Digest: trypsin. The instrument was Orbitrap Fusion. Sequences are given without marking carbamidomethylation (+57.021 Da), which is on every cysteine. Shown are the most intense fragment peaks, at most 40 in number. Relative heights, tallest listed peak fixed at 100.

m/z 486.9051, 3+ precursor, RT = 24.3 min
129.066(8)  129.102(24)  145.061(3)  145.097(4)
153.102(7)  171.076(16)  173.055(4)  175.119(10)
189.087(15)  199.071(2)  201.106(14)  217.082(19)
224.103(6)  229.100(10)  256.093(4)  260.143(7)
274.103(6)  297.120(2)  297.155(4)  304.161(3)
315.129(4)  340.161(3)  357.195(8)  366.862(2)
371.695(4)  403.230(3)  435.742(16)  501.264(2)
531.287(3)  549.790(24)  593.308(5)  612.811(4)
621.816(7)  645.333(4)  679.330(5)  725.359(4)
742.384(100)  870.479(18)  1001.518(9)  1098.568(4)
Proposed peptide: TDGSPMKPNQVER, probability 99%
Molecular formula: C59H99N19O22S | Theoretical neutral mass: 1457.6933 Da
Matched peaks:
ion	m/z
internal GS	145.061
internal DG	173.055
y1	175.119
a2	189.087
b2-H2O	199.071
internal PM-CO	201.106
b2	217.082
internal PM	229.100
b3-H2O	256.093
internal MK	260.143
b3	274.103
y2	304.161
internal PNQ	340.161
internal PMK	357.195
y6++	371.695
y3	403.230
y7++	435.742
y8++	501.264
y4	531.287
y9++	549.790
y10++	593.308
y11-H2O++	612.811
y11++	621.816
y5	645.333
y12++	679.330
y6-NH3	725.359
y6	742.384
y7	870.479
y8	1001.518
y9	1098.568